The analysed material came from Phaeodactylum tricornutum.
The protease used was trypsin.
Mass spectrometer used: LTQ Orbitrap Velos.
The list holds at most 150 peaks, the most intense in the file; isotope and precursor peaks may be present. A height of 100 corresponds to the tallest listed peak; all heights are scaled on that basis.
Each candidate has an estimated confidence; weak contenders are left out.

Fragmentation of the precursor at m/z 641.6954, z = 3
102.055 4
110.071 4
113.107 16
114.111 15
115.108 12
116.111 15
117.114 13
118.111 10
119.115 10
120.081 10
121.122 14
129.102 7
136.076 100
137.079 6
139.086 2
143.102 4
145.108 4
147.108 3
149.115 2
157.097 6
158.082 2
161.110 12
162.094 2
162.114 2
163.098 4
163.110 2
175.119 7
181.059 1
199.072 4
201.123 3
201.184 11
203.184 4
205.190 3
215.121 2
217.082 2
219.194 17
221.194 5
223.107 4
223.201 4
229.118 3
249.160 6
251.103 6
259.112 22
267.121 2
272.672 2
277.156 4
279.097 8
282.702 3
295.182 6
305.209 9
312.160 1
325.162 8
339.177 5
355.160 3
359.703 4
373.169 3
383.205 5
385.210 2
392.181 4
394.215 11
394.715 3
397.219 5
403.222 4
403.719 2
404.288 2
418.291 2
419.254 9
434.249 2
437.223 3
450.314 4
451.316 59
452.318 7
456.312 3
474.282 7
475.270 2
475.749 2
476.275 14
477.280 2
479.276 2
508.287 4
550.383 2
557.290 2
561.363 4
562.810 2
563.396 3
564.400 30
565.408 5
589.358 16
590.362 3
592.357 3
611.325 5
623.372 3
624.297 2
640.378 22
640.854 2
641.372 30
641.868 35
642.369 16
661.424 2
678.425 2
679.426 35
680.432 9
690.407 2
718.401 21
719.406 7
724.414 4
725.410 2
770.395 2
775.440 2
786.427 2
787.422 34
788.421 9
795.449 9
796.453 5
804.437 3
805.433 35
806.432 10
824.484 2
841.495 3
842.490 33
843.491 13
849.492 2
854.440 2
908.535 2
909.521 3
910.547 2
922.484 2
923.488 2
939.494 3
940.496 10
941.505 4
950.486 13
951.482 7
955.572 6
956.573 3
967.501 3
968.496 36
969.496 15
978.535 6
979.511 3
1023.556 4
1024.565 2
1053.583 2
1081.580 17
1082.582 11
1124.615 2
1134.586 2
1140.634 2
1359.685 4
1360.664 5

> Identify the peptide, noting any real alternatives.
* (itraq8)-NGLESYLYN(deam)LK(itraq8) | secure, 99%

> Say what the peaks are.
136.08 -> imm Y; 451.32 -> y1; 968.50 -> b6; 679.43 -> y3; 805.43 -> b5; 787.42 -> b5-H2O; 842.49 -> y4; 564.40 -> y2; 718.40 -> b4; 1081.58 -> b7; 113.11 -> reporter ion; 589.36 -> b3; 116.11 -> reporter ion; 969.50 -> b6 13C; 114.11 -> reporter ion; 121.12 -> reporter ion; 476.28 -> b2; 117.11 -> reporter ion; 950.49 -> b6-H2O; 843.49 -> y4 13C; 115.11 -> reporter ion; 1082.58 -> b7 13C; 119.12 -> reporter ion; 118.11 -> reporter ion; 940.50 -> a6; 806.43 -> b5 13C; 305.21 -> intact tag; 788.42 -> b5-H2O 13C; 419.25 -> b1; 680.43 -> y3 13C; 279.10 -> int(YN(deam)); 951.48 -> b6-H2O 13C; 452.32 -> y1 13C; 719.41 -> b4 13C; 955.57 -> y5; 137.08 -> imm Y 13C; 249.16 -> int(YL-CO); 251.10 -> int(SY); 565.41 -> y2 13C; 223.11 -> int(SY-CO); 392.18 -> int(LYN(deam)); 199.07 -> int(ES-H2O); 561.36 -> a3; 102.06 -> imm E; 277.16 -> int(YL); 941.51 -> a6 13C; 201.12 -> int(N(deam)L-CO); 956.57 -> y5 13C; 590.36 -> b3 13C; 282.70 -> y2(2+); 229.12 -> int(N(deam)L); 1053.58 -> a7; 477.28 -> b2 13C; 217.08 -> int(ES); 690.41 -> a4; 824.48 -> y4-H2O

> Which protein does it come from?
BiP (Q41074), residues 567 to 577.

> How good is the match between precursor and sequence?
Calculated m/z 641.6943 implies an error of +1.7 ppm.

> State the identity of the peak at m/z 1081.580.
The peak at m/z 1081.580 belongs to b7, i.e. the first 7 residues (NGLESYL), charge 1+.